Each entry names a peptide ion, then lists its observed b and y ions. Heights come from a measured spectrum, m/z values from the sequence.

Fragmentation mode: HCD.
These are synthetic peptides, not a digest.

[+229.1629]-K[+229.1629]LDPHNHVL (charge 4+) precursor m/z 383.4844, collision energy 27
> 132.102 2 (y(1)+)
> 231.170 2 (y(2)+)
> 310.169 3 (y(5)++)
> 350.760 1 (b(2)++)
> 358.696 18 (y(6)++)
> 388.569 1 (b(6)+++)
> 408.273 100 (b(3)++)
> 434.256 3 (b(7)+++)
> 456.800 1 (b(4)++)
> 482.272 1 (y(4)+)
> 525.329 2 (b(5)++)
> 582.351 4 (b(6)++)
> 619.331 2 (y(5)+)

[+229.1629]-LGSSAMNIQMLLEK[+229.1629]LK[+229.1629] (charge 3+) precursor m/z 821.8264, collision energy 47
> 343.254 28 (b(1)+)
> 376.276 30 (y(1)+)
> 400.276 20 (b(2)+)
> 423.812 2 (y(3)++)
> 487.308 32 (b(3)+)
> 489.360 19 (y(2)+)
> 544.876 1 (y(5)++)
> 574.340 61 (b(4)+)
> 645.377 100 (b(5)+)
> 776.417 52 (b(6)+)
> 844.531 2 (y(10)++)
> 846.618 6 (y(3)+)
> 890.460 85 (b(7)+)
> 975.660 4 (y(4)+)
> 1003.544 13 (b(8)+)
> 1088.744 3 (y(5)+)
> 1131.603 10 (b(9)+)
> 1201.828 2 (y(6)+)
> 1262.643 3 (b(10)+)
> 1332.869 1 (y(7)+)

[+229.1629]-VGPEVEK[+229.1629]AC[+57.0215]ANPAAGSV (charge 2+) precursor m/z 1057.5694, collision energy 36
> 205.118 4 (y(2)+)
> 262.140 2 (y(3)+)
> 329.239 42 (b(1)+)
> 333.177 3 (y(4)+)
> 386.260 19 (b(2)+)
> 404.214 1 (y(5)+)
> 501.267 21 (y(6)+)
> 612.355 13 (b(4)+)
> 615.310 1 (y(7)+)
> 634.884 8 (b(8)++)
> 711.424 6 (b(5)+)
> 714.900 17 (b(9)++)
> 750.418 16 (b(10)++)
> 807.440 100 (b(11)++)
> 840.466 9 (b(6)+)
> 855.966 16 (b(12)++)
> 891.485 34 (b(13)++)
> 927.003 14 (b(14)++)
> 955.514 7 (b(15)++)
> 999.030 4 (b(16)++)
> 1197.724 4 (b(7)+)
> 1268.761 3 (b(8)+)
> 1274.672 3 (y(11)+)
> 1403.715 1 (y(12)+)
> 1428.792 2 (b(9)+)
> 1499.829 2 (b(10)+)
> 1613.872 6 (b(11)+)
> 1785.900 1 (y(16)+)

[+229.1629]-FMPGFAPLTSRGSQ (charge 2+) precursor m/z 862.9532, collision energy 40
> 147.076 6 (y(1)+)
> 234.108 2 (y(2)+)
> 291.130 2 (y(3)+)
> 377.239 100 (b(1)+)
> 447.231 3 (y(4)+)
> 508.279 43 (b(2)+)
> 534.263 5 (y(5)+)
> 605.332 1 (b(3)+)
> 609.317 2 (y(12)++)
> 635.311 3 (y(6)+)
> 662.353 11 (b(4)+)
> 717.892 1 (b(11)++)
> 748.395 1 (y(7)+)
> 809.422 16 (b(5)+)
> 845.448 15 (y(8)+)
> 880.459 18 (b(6)+)
> 916.485 7 (y(9)+)
> 1063.553 3 (y(10)+)
> 1090.596 5 (b(8)+)
> 1120.575 5 (y(11)+)
> 1217.627 31 (y(12)+)
> 1348.668 7 (y(13)+)

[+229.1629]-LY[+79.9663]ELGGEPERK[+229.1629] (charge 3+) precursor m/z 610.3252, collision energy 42
> 266.692 22 (y(2)++)
> 331.213 2 (y(3)++)
> 343.254 34 (b(1)+)
> 376.276 47 (y(1)+)
> 379.740 100 (y(4)++)
> 444.261 4 (y(5)++)
> 472.772 10 (y(6)++)
> 501.283 19 (y(7)++)
> 532.377 6 (y(2)+)
> 557.825 26 (y(8)++)
> 586.284 20 (b(2)+)
> 622.346 7 (y(9)++)
> 715.327 52 (b(3)+)
> 727.350 5 (b(10)++)
> 743.861 12 (y(10)++)
> 758.472 13 (y(4)+)
> 828.411 25 (b(4)+)
> 885.432 13 (b(5)+)
> 942.453 21 (b(6)+)
> 944.536 3 (y(6)+)
> 1001.558 11 (y(7)+)
> 1071.496 20 (b(7)+)
> 1114.642 5 (y(8)+)
> 1243.684 3 (y(9)+)
> 1297.591 3 (b(9)+)

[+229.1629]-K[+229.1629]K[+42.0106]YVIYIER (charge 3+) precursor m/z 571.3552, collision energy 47
> 175.119 100 (y(1)+)
> 294.218 8 (b(1)++)
> 304.162 9 (y(2)+)
> 379.270 50 (b(2)++)
> 417.246 7 (y(3)+)
> 460.802 100 (b(3)++)
> 510.336 76 (b(4)++)
> 566.878 22 (b(5)++)
> 580.309 15 (y(4)+)
> 587.428 9 (b(1)+)
> 648.410 2 (b(6)++)
> 693.393 14 (y(5)+)
> 757.534 5 (b(2)+)
> 792.461 9 (y(6)+)
> 920.597 6 (b(3)+)
> 955.525 7 (y(7)+)
> 1019.665 4 (b(4)+)
> 1125.630 7 (y(8)+)
> 1132.749 2 (b(5)+)

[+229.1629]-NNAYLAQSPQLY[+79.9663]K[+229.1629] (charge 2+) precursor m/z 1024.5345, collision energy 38
> 344.213 38 (b(1)+)
> 376.276 58 (y(1)+)
> 458.256 54 (b(2)+)
> 529.293 82 (b(3)+)
> 619.305 41 (y(2)+)
> 692.357 100 (b(4)+)
> 732.389 23 (y(3)+)
> 805.441 66 (b(5)+)
> 876.478 41 (b(6)+)
> 957.501 56 (y(5)+)
> 1004.536 34 (b(7)+)
> 1044.533 25 (y(6)+)
> 1091.568 23 (b(8)+)
> 1243.629 13 (y(8)+)
> 1316.680 4 (b(10)+)
> 1356.713 6 (y(9)+)

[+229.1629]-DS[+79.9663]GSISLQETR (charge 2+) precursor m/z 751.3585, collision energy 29
> 175.119 45 (y(1)+)
> 276.167 100 (y(2)+)
> 345.197 78 (b(1)+)
> 405.209 14 (y(3)+)
> 512.195 24 (b(2)+)
> 533.268 15 (y(4)+)
> 733.384 35 (y(6)+)
> 846.468 9 (y(7)+)
> 933.500 6 (y(8)+)
> 990.521 57 (y(9)+)
> 1097.508 6 (b(8)+)
> 1157.520 10 (y(10)+)
> 1226.550 9 (b(9)+)

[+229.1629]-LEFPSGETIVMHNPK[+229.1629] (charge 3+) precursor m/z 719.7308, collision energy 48
> 343.254 24 (b(1)+)
> 362.719 1 (y(4)++)
> 376.276 45 (y(1)+)
> 472.297 75 (b(2)+)
> 473.328 100 (y(2)+)
> 587.371 12 (y(3)+)
> 619.365 65 (b(3)+)
> 716.418 3 (b(4)+)
> 724.430 3 (y(4)+)
> 803.450 12 (b(5)+)
> 843.448 1 (y(13)++)
> 855.471 1 (y(5)+)
> 860.472 14 (b(6)+)
> 989.514 15 (b(7)+)
> 1090.562 11 (b(8)+)
> 1203.646 2 (b(9)+)